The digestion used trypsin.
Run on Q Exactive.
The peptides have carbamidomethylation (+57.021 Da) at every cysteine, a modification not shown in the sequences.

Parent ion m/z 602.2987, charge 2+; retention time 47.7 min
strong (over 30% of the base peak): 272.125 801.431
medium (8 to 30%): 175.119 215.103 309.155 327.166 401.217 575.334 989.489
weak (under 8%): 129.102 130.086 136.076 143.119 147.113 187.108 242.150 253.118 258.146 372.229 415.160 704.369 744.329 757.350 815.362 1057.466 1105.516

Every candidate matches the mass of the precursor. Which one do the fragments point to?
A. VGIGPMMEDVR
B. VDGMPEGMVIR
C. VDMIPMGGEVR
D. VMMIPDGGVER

Selected: B, VDGMPEGMVIR.

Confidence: 0.99
Peaks accounted for:
- y7, 801.43
- b3, 272.13
- y5, 575.33
- y9, 989.49
- b2, 215.10
- y7++, 401.22
- y1, 175.12
- y6, 704.37
- a2, 187.11